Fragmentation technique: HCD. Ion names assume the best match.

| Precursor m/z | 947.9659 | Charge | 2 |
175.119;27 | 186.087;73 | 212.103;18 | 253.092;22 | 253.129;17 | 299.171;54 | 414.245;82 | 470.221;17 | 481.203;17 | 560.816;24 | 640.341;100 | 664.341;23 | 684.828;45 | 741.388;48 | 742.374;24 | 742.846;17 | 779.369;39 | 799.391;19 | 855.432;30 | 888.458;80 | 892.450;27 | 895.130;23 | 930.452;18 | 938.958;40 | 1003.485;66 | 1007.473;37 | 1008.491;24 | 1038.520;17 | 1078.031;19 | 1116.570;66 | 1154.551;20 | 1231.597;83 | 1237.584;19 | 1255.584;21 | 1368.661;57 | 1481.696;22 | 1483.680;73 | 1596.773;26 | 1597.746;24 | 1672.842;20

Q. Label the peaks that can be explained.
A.
| m/z | ion |
|---|---|
| 175.119 | y1 |
| 186.087 | b2 |
| 253.092 | int DH |
| 299.171 | b3 |
| 414.245 | y4 |
| 481.203 | int LDHD |
| 640.341 | y6 |
| 664.341 | b6 |
| 684.828 | y12++ |
| 741.388 | y7 |
| 779.369 | b7 |
| 855.432 | y15++ |
| 888.458 | y8 |
| 892.450 | b8 |
| 938.958 | parent-H2O++ |
| 1003.485 | y9 |
| 1007.473 | b9 |
| 1116.570 | y10 |
| 1154.551 | b10 |
| 1231.597 | y11 |
| 1237.584 | b11-H2O |
| 1255.584 | b11 |
| 1368.661 | y12 |
| 1481.696 | b13 |
| 1483.680 | y13 |
| 1596.773 | y14 |

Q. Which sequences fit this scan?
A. GQLLDHDLDFTPEPAAR
Conf.: 99%

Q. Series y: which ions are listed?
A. y1, y4, y6, y7, y8, y9, y10, y11, y12, y13, y14 and y15.

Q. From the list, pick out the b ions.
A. b2, b3, b6, b7, b8, b9, b10, b11 and b13.

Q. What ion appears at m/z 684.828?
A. mz=684.828; ion=y12++; description=the last 12 residues (HDLDFTPEPAAR), charge 2+